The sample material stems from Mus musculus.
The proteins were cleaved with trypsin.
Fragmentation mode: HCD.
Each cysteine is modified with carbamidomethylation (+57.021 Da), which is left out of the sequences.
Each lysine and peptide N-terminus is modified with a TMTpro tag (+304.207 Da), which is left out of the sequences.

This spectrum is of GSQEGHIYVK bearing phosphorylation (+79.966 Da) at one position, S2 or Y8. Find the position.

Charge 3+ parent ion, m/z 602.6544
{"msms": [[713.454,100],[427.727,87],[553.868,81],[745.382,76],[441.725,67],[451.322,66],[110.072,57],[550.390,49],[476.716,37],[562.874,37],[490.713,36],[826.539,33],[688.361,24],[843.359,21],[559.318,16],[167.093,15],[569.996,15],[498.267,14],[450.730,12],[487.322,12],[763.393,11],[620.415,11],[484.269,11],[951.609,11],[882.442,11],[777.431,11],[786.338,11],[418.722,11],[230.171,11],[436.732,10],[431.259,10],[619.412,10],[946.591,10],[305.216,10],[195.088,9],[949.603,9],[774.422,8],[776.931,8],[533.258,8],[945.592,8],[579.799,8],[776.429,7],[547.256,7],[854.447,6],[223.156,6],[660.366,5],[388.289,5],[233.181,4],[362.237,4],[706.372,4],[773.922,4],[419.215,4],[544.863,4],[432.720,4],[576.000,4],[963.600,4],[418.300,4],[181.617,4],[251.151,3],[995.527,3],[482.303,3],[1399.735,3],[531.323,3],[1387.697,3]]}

Placement on S2 fits b6++ at 490.713, y3 at 713.454 and y4 at 826.539; placement on Y8 does not. The site turns out to be S2: GS(ph)QEGHIYVK.

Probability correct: 99%
Fragment matches: 451.32 y1 +K | 550.39 y2 +V | 713.45 y3 +Y | 826.54 y4 +I | 963.60 y5 +H | 482.30 y5++ | 362.24 b1 +G | 786.34 b4 +S(ph)QE | 843.36 b5 +G | 490.71 b6++ +H | 547.26 b7++ +I | 431.26 b2-H3PO4 | 559.32 b3-H3PO4 | 688.36 b4-H3PO4 | 745.38 b5-H3PO4 | 882.44 b6-H3PO4 | 441.73 b6-H3PO4++ | 995.53 b7-H3PO4 | 498.27 b7-H3PO4++ | 579.80 b8-H3PO4++ | 570.00 prec-H3PO4+++ | 167.09 int GH-CO | 195.09 int GH | 223.16 int HI-CO | 251.15 int HI | 110.07 imm(H) | 305.22 intact tag